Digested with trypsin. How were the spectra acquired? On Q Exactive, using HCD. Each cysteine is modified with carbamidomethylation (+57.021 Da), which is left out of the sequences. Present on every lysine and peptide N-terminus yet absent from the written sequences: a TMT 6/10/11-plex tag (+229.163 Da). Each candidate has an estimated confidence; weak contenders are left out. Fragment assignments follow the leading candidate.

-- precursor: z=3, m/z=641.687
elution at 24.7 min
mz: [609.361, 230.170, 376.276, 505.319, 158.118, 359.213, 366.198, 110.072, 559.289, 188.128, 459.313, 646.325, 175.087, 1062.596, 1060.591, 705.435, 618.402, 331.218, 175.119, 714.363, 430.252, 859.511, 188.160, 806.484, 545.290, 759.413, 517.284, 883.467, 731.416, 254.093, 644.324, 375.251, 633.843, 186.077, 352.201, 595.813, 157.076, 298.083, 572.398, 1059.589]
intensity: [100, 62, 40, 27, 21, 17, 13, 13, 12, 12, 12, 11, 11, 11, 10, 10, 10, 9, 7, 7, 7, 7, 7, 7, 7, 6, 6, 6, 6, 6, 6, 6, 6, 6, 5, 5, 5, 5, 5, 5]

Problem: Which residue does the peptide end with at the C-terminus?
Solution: Lysine (K)

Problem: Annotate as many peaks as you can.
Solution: 376.28: y1 | 505.32: y2 | 618.40: y3 | 705.44: y4 | 806.48: y5 | 359.21: b1 | 366.20: b4++ | 559.29: b8++ | 714.36: b4-NH3 | 644.32: b10-H2O++ | 331.22: a1 | 230.17: whole tag

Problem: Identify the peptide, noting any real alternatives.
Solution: ERSEVTGETSLEK (0.99)